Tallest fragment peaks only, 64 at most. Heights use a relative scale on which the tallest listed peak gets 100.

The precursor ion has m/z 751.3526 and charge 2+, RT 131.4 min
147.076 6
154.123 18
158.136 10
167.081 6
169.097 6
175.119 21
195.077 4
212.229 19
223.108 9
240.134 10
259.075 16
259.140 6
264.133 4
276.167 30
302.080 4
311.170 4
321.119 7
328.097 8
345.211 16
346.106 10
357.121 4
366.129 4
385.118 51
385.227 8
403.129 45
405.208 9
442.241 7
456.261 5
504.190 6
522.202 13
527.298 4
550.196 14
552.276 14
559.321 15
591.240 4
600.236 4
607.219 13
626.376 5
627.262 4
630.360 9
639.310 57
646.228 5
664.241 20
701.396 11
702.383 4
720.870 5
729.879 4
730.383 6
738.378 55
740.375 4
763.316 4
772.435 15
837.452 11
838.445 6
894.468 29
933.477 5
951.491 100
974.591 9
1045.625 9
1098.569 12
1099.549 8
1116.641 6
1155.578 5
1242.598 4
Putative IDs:
1. QMSGFGGVVSFETR | 0.99
Monoisotopic mass: 1500.7031 Da; Precursor error: -8.3 ppm; Share of listed intensity explained: 41%; Bonds covered: 10 of 13; From protein: plant cystathionine gamma-synthase (CHLRE_03g144627v5, A8J355); Protein positions: 374-387; Taxon: Chlamydomonas reinhardtii; Residues the ladder does not order: Q1-S3, G4-F5
Annotated peaks:
147.076 6 n/a
154.123 18 n/a
158.136 10 n/a
167.081 6 n/a
169.097 6 n/a
175.119 21 y1+
195.077 4 n/a
212.229 19 n/a
223.108 9 n/a
240.134 10 n/a
259.075 16 n/a
259.140 6 y2-NH3+
264.133 4 n/a
276.167 30 y2+
302.080 4 n/a
311.170 4 n/a
321.119 7 n/a
328.097 8 n/a
345.211 16 n/a
346.106 10 n/a
357.121 4 n/a
366.129 4 n/a
385.118 51 n/a
385.227 8 n/a
403.129 45 n/a
405.208 9 y3+
442.241 7 n/a
456.261 5 n/a
504.190 6 n/a
522.202 13 n/a
527.298 4 n/a
550.196 14 n/a
552.276 14 y4+
559.321 15 n/a
591.240 4 n/a
600.236 4 n/a
607.219 13 n/a
626.376 5 n/a
627.262 4 n/a
630.360 9 n/a
639.310 57 y5+
646.228 5 n/a
664.241 20 n/a
701.396 11 n/a
702.383 4 n/a
720.870 5 n/a
729.879 4 n/a
730.383 6 n/a
738.378 55 y6+
740.375 4 n/a
763.316 4 n/a
772.435 15 n/a
837.452 11 y7+
838.445 6 n/a
894.468 29 y8+
933.477 5 y9-H2O+
951.491 100 y9+
974.591 9 n/a
1045.625 9 n/a
1098.569 12 n/a
1099.549 8 n/a
1116.641 6 n/a
1155.578 5 y11+
1242.598 4 n/a

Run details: The sample was obtained from Chlamydomonas reinhardtii. The study maps in vivo protease substrates of the two metacaspases (type I and type II) of the green alga Chlamydomonas reinhardtii under standard conditions and salt stress. Wild type and each metacaspase mutant were differentially labelled at protein N-termini, mixed 1:1, and N-terminal peptides enriched, giving four mixed samples (two mutants by two conditions). Digestion protease: trypsin. Precursors were fragmented using HCD; instrument: Q Exactive HF.